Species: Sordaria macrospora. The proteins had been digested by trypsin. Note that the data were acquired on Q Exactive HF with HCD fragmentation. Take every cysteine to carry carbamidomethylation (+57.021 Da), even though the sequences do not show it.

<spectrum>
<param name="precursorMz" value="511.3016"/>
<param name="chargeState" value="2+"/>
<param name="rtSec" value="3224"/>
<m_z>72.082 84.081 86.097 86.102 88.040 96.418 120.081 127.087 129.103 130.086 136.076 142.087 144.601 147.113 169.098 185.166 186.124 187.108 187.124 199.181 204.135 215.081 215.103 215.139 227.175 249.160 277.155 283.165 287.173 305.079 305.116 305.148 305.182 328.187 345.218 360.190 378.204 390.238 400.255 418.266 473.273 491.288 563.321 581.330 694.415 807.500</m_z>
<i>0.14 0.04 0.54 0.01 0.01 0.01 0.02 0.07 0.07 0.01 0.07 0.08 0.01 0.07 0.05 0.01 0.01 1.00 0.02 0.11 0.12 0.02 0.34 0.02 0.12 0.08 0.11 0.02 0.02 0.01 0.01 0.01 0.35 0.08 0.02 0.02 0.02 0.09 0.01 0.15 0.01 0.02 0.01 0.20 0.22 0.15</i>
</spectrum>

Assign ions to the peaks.
147.113 [y1 +K]; 204.135 [y2 +G]; 305.182 [y3 +T]; 418.266 [y4 +L]; 581.330 [y5 +Y]; 694.415 [y6 +L]; 807.500 [y7 +I]; 215.103 [b2 +DV]; 328.187 [b3 +I]; 129.103 [y1-H2O]; 130.086 [y1-NH3]; 186.124 [y2-H2O]; 287.173 [y3-H2O]; 400.255 [y4-H2O]; 563.321 [y5-H2O]; 88.040 [a1]; 187.108 [a2]; 199.181 [int(IL-CO)]; 215.139 [int(LT)]; 227.175 [int(IL)]; 249.160 [int(LY-CO)]; 277.155 [int(LY)]; 360.190 [int(YLT-H2O)]; 378.204 [int(YLT)]; 390.238 [int(ILY)]; 491.288 [int(LYLT)]; 72.082 [imm. V]; 84.081 [imm. K-NH3]; 86.097 [imm. L/I]; 136.076 [imm. Y]

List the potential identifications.
1. DVILYLTGK - 0.99

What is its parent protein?
Aconitate hydratase, mitochondrial (SMACR_05601, A0A8S8ZDA9), residues 260 to 268.

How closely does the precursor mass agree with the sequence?
Theoretical m/z = 511.3001, thus error = +3.0 ppm.

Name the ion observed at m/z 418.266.
m/z 418.266 is labelled y4, which refers to the last 4 residues (LTGK), charge 1+.